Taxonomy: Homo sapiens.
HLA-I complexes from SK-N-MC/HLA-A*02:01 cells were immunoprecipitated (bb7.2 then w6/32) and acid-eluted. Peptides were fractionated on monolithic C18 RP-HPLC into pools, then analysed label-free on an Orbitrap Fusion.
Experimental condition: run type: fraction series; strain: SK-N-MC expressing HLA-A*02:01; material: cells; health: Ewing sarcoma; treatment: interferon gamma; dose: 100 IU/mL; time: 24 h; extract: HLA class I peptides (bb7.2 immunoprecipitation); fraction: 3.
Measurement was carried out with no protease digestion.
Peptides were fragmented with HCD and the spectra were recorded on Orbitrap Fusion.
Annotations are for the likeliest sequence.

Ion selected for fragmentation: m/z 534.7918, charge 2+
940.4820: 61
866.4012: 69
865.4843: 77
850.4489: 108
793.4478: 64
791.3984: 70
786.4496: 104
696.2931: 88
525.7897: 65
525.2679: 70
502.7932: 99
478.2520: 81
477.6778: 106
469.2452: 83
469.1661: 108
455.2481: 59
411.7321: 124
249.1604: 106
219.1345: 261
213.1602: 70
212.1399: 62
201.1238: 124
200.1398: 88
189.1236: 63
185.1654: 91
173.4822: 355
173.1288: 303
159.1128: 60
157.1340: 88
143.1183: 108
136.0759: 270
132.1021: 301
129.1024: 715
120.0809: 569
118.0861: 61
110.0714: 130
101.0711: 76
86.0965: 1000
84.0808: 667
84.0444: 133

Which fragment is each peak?
y1+ +L (132.1021), y2+ +S (219.1345), y7+ (793.4478), y8+ +M(ox) (940.4820), b7+ (850.4489), b8++ +S (469.2452), y2-H2O+ (201.1238), b2-CH4SO+ (212.1399), b7-CH4SO+ (786.4496), prec-CH4SO++ (502.7932), prec-H2O++ (525.7897), imm K-NH3 (84.0808), imm L/I (86.0965), imm F (120.0809)

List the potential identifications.
* KM(ox)LKDAFSL, high

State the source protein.
Ran-binding protein 9 (RANBP9, Q96S59), residues 646 to 654.

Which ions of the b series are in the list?
b7 and b8.

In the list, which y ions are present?
y1, y2, y7 and y8.